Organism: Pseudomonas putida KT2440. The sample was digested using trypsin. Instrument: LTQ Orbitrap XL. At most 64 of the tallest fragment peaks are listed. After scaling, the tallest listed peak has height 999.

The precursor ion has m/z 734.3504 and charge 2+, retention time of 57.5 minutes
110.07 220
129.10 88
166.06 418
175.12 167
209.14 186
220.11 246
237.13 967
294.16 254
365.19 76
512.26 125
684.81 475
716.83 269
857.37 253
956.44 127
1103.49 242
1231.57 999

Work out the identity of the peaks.
175.12 → y1
857.37 → y7
956.44 → y8
1231.57 → y11
684.81 → y12²⁺
237.13 → b2
294.16 → b3
365.19 → b4
512.26 → b5
209.14 → a2
110.07 → immonium H

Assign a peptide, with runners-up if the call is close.
VHGAFVSDDEVHR
Est. probability: 99%

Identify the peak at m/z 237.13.
Peak m/z 237.13 -> b2: the first 2 residues (VH), charge 1+.

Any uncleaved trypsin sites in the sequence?
Zero.